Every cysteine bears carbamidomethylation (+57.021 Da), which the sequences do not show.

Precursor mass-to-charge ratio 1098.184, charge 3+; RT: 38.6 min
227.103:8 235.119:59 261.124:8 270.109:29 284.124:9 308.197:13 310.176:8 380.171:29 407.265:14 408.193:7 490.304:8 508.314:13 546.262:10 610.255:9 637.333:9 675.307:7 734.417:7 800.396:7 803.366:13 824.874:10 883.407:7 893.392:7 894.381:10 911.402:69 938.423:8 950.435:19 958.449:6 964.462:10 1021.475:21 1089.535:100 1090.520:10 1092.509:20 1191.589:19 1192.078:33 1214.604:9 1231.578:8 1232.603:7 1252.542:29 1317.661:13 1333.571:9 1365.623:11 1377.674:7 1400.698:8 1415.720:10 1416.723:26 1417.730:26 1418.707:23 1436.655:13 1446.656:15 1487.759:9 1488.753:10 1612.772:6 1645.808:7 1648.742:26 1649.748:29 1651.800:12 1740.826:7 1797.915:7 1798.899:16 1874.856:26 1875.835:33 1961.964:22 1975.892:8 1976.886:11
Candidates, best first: {"HKDDNPGFPPLVTPEPDALCAAFQENEQR": 0.99}
Modifications: only the fixed ones; Elemental formula: C143H214N40O48S; Monoisotopic mass: 3291.5255 Da; Cleavages seen: 14 of 28; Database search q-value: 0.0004; Order not shown by the fragments: H1-N5, P6-F8, P9-V12, P14-E15, P16-D17, N26-R29
Assignments: y4 (546.262), y5 +E (675.307), y6 +Q (803.366), y7 +F (950.435), y8 +A (1021.475), y9 +A (1092.509), y10 +C (1252.542), y11 +L (1365.623), y12 +A (1436.655), y14 +PD (1648.742), y14^2 (824.874), y17 +TPE (1975.892), b5 (610.255), b8 +PGF (911.402), b12 (1317.661), b13 +T (1418.707), b18^2 (964.462), b8-H2O (893.392), b8-NH3 (894.381), b13-H2O (1400.698), a8 (883.407), internal PDA (284.124), internal PPL (308.197), internal PPLV (407.265), internal PPLVT (508.314), y14 13C (1649.748), y17 13C (1976.886)

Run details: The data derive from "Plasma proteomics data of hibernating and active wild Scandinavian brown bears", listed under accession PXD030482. Biological source: Ursus arctos arctos. Plasma proteomics of wild subadult Scandinavian brown bears sampled during hibernation (winter) and in the active state (summer). Paired winter and summer samples from the same bears allow identification of proteins linked to hibernation physiology. Recorded for this sample: material: blood plasma (EDTA); extract: 50K MWCO filter permeate. Proteolysis: trypsin. The instrument was Q Exactive HF, and the fragmentation method was HCD.